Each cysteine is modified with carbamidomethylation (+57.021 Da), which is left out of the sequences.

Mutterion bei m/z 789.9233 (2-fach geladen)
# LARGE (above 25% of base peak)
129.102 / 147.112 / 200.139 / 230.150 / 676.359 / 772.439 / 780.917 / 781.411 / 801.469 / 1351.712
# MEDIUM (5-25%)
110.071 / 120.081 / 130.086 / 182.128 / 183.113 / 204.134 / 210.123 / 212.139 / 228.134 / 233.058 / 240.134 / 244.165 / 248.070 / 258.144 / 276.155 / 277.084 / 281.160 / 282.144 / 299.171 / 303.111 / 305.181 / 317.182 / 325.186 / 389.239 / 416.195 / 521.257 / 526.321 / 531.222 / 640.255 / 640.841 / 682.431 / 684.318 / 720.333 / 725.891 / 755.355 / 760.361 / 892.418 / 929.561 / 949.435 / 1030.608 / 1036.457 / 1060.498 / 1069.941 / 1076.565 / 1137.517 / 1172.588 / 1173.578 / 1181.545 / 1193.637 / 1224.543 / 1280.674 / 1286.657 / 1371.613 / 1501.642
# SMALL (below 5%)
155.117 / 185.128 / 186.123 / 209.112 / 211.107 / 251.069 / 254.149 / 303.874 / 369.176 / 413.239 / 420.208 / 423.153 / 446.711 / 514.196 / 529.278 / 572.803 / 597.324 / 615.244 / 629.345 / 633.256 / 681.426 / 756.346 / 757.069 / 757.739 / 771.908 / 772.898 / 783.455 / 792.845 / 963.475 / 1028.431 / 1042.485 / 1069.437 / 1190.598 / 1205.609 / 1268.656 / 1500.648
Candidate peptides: {"QVASM[Dioxidation]TKPTTIIEK": "90%"}
PTMs: dioxidation on M5
Formula: C67H119N17O24S
Monoisotopic mass: 1577.8335 Da
Precursor mass error: -0.9 ppm
Intensity explained: 65%
Bond coverage: 10 of 13
Protein: Fatty acid-binding protein, heart (FABP3, P05413)
Protein's organism: Homo sapiens
Measured neutral mass: 1577.832 Da
Residues whose order the peaks leave open: P8-I11
Fragment annotation:
y1-H2O	129.102
parent-NH3 2+	781.411
parent-H2O 2+	780.917
y7	801.469
y12	1351.712
a2	200.139
TK internal	230.150
y1	147.112
y12 2+	676.359
y2	276.155
y2-H2O	258.144
y3	389.239
y11	1280.674
b2	228.134
y1-NH3	130.086
b3	299.171
y9	1030.608
y8	929.561
b3-H2O	281.160
SM[Dioxidation]-H2O internal	233.058
b11-NH3	1173.578
y11 2+	640.841
y10	1193.637
TK-H2O internal	212.139
b2-H2O	210.123
y13 2+	725.891
PTTII internal	526.321
b10-NH3	1060.498
b5-H2O	531.222
b3-NH3	282.144
b11-H2O	1172.588
b12-NH3	1286.657
b7-H2O	760.361
PTTI internal	413.239
b2-NH3	211.107
b6-NH3	633.256
ASM[Dioxidation]T internal	423.153
b11	1190.598
y10 2+	597.324
SM[Dioxidation] internal	251.069
y7-H2O	783.455
b4-NH3	369.176

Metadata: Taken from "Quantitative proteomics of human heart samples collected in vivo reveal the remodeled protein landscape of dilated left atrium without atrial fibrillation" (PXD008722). Species sampled: Homo sapiens. Sample conditions: material: right atrium biopsy; clinical group: mitral valve regurgitation; fraction: 1. The protease used was trypsin. Instrument used: Q Exactive. Fragmentation used: HCD.